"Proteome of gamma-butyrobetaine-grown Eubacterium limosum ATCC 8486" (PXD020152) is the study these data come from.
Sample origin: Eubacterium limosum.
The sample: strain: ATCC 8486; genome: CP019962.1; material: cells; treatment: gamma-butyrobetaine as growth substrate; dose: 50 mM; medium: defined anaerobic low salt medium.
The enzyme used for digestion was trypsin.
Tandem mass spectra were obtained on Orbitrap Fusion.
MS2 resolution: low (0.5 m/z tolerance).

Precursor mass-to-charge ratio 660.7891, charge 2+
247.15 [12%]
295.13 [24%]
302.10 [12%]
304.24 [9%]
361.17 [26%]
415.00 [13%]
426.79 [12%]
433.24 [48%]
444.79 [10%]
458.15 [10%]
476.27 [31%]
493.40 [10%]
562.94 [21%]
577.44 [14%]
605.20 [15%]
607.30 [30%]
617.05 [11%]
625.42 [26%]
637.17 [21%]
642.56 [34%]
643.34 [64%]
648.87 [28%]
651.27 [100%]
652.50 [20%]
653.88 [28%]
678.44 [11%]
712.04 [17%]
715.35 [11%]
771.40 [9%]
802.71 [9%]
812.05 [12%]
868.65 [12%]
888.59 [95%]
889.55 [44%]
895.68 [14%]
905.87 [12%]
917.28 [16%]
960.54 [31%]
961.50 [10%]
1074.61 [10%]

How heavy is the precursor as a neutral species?
1319.564 Da, obtained as 2 × (m/z − 1.00728).

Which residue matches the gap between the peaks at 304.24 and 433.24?
gap=129.00; residue=glutamate (E); residue mass=129.04

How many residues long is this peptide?
Peptide length = 11 residues.

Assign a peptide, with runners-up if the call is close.
MDGEPALMDWR
Assignment confidence: 99%

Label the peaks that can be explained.
  247.15 b2
  304.24 b3
  361.17 y2
  415.00 b4-H2O
  433.24 b4
  444.79 y7^2
  476.27 y3
  607.30 y4
  888.59 y7
  889.55 y7 13C
  960.54 b9
  961.50 b9 13C
  1074.61 y9

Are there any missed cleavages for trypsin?
None present.